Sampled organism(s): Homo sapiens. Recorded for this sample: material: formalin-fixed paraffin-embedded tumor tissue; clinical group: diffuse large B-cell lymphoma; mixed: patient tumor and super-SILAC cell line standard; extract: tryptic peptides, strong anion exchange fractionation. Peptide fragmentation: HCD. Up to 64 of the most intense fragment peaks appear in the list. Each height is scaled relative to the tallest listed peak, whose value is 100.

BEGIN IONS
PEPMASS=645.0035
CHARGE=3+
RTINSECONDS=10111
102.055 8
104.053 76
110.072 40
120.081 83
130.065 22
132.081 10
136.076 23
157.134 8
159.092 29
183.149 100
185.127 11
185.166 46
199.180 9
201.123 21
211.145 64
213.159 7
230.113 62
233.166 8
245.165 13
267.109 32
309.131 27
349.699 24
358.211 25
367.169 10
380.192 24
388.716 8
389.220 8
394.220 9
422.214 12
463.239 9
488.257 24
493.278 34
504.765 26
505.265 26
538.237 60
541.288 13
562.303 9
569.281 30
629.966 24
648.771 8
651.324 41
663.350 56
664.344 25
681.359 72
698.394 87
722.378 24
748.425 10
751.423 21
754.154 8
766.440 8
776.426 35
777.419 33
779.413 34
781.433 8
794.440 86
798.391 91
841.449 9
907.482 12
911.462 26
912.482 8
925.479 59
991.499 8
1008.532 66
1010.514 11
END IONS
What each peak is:
* 230.113 = y_2 +PN
* 367.169 = y_3 +H
* 538.237 = y_5 +GN
* 651.324 = y_6 +L
* 798.391 = y_7 +F
* 911.462 = y_8 +I
* 1008.532 = y_9 +P
* 504.765 = y_9++
* 777.419 = y_14++
* 267.109 = b_2 +HE
* 380.192 = b_3 +L
* 493.278 = b_4 +I
* 681.359 = b_6 +ST
* 794.440 = b_7 +L
* 925.479 = b_8 +M
* 463.239 = b_8++
* 698.394 = b_12++
* 991.499 = y_9-NH3
* 562.303 = b_5-H2O
* 663.350 = b_6-H2O
* 776.426 = b_7-H2O
* 388.716 = b_7-H2O++
* 907.482 = b_8-H2O
* 183.149 = internal-PI-CO
* 201.123 = internal-IS
* 211.145 = internal-PI
* 309.131 = internal-GNH
* 358.211 = internal-PIF
* 422.214 = internal-LGNH
* 102.055 = Imm-E
* 104.053 = Imm-M
* 110.072 = Imm-H
* 120.081 = Imm-F
* 505.265 = y_9++ isotope
Best hit: HELISTLMPIFLGNHPN
Estimated probability: 0.99
PTMs: none; Formula: C88H137N23O24S; Error: -2.1 ppm; Share of listed intensity explained: 74%; Protein: CCR4-NOT transcription complex subunit 1 (CNOT1, A5YKK6); Residues: 500-516; Organism: Homo sapiens; Neutral mass: 1931.989 Da